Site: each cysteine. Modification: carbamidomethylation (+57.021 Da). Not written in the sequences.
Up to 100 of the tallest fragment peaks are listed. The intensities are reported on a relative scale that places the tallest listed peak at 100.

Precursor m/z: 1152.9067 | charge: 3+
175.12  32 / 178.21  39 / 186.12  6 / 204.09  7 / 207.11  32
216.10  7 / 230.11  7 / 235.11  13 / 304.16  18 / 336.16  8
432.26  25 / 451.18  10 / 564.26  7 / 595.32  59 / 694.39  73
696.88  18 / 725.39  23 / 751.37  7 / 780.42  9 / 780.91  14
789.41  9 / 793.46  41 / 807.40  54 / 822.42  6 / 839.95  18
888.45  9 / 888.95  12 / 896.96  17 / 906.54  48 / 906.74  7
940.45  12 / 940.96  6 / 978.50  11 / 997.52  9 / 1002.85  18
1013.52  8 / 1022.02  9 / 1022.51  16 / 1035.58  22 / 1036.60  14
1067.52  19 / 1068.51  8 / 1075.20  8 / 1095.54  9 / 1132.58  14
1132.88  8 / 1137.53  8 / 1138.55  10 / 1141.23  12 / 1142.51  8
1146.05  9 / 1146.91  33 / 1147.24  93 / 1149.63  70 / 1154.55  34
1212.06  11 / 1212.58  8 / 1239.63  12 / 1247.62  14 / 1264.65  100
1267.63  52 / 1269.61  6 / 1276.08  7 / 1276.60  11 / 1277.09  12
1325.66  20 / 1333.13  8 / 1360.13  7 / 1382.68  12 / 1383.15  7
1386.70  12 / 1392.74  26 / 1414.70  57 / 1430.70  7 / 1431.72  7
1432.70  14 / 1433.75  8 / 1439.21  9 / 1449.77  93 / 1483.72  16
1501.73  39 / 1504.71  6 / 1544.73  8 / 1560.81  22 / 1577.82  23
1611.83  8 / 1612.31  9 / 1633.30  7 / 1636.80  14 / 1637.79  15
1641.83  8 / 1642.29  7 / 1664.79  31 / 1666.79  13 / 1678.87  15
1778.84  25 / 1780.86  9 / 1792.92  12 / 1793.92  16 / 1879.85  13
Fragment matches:
mz,ion
175.12,y(1)
186.12,int GK
207.11,a(2)
216.10,int NT
230.11,int TQ
235.11,b(2)
304.16,y(2)
336.16,b(3)
432.26,y(3)
451.18,b(4)
564.26,b(5)
595.32,y(4)
694.39,y(5)
696.88,y(11)++
725.39,y(12)++
751.37,b(13)++
780.42,y(13)-H2O++
780.91,y(13)-NH3++
789.41,y(13)++
793.46,y(6)
807.40,b(7)
839.95,y(14)++
888.45,y(15)-NH3++
888.95,y(15)-NH3++ 13C
896.96,y(15)++
906.54,y(7)
940.45,b(16)++
978.50,y(16)++
1022.02,y(17)++
1022.51,y(17)++ 13C
1035.58,y(8)
1067.52,b(9)
1095.54,y(18)++
1137.53,b(10)-NH3
1146.05,b(20)-NH3++
1146.91,p-H2O+++
1147.24,p-NH3+++
1149.63,y(9)
1154.55,b(10)
1247.62,y(10)-NH3
1264.65,y(10)
1267.63,b(11)
1276.08,b(22)++
1325.66,y(22)++
1386.70,a(12)
1392.74,y(11)
1414.70,b(12)
1431.72,b(25)++
1449.77,y(12)
1483.72,b(13)-H2O
1501.73,b(13)
1504.71,b(26)-NH3++
1560.81,y(13)-NH3
1577.82,y(13)
1611.83,y(27)++
1633.30,b(28)-NH3++
1636.80,a(14)
1637.79,a(14) 13C
1641.83,b(28)++
1664.79,b(14)
1678.87,y(14)
1778.84,b(15)
1792.92,y(15)
1793.92,y(15) 13C
1879.85,b(16)
Sequence: AYTDLSRPYSLFSYNTQGKDNELVVYKER
Assignment confidence: high, 99%
Close rivals: none close
Mods: none
Formula: C155H234N40O50
Calculated mass: 3455.6997 Da
Explained intensity: 81%
Bonds covered: 25 of 28

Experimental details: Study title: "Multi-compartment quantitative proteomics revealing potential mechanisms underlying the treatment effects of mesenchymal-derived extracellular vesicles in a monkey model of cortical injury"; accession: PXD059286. The sample under study is from Macaca mulatta. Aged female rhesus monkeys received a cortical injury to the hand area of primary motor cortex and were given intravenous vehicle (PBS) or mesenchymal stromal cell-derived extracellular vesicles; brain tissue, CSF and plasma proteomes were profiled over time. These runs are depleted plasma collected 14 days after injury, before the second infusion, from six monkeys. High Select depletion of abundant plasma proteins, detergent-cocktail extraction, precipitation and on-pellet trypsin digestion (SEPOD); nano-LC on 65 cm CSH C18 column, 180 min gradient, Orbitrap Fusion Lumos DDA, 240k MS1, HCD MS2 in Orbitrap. Sample details: material: depleted plasma; health: cortical injury of primary motor cortex; time: 14 days after injury (before second infusion). Peptides were produced with trypsin as the protease. Data were collected with HCD fragmentation on Orbitrap Fusion Lumos.